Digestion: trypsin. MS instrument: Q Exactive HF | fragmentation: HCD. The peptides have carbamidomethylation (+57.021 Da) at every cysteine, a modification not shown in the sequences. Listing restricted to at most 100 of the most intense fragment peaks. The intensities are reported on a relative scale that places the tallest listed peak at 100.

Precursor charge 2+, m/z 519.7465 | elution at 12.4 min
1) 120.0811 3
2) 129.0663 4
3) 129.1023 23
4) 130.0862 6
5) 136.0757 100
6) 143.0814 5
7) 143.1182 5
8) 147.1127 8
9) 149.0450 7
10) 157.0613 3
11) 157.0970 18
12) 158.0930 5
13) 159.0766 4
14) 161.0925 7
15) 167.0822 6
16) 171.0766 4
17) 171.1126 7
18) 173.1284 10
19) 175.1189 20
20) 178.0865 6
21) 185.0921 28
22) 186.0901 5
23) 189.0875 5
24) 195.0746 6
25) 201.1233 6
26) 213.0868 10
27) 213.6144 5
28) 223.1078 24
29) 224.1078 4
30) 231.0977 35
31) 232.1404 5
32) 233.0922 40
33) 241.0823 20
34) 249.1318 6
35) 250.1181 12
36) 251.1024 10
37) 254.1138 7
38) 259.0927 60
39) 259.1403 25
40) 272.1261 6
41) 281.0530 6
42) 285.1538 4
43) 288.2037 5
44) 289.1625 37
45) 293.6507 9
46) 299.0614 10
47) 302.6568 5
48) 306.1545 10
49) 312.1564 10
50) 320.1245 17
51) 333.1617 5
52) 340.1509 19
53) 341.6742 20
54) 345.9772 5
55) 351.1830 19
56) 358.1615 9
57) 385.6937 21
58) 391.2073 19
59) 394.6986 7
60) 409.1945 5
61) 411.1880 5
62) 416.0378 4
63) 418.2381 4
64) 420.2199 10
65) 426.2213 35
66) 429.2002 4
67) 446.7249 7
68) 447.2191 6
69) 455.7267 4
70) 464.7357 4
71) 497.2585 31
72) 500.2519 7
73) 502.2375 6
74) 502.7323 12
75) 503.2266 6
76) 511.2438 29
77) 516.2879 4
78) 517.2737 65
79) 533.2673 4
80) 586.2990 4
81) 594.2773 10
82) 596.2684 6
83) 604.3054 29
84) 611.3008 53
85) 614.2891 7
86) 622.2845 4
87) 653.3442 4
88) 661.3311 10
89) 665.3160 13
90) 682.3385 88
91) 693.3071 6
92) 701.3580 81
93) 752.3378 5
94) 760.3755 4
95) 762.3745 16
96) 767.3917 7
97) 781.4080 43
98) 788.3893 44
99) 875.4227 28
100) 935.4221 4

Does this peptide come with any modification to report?
No modifications to list.

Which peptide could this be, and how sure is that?
YSSPSPGSTR - confident, 99%

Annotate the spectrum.
136.0757 [imm. Y] | 158.0930 [y1-NH3] | 175.1189 [y1] | 223.1078 [a2] | 233.0922 [b2-H2O] | 251.1024 [b2] | 254.1138 [int. SSP-H2O] | 259.1403 [y5 2+] | 272.1261 [int. SSP] | 293.6507 [y6-H2O 2+] | 302.6568 [y6 2+] | 320.1245 [b3-H2O] | 351.1830 [y7 2+] | 385.6937 [y8-H2O 2+] | 394.6986 [y8 2+] | 420.2199 [y4] | 500.2519 [y5-NH3] | 517.2737 [y5] | 586.2990 [y6-H2O] | 604.3054 [y6] | 701.3580 [y7] | 788.3893 [y8] | 875.4227 [y9]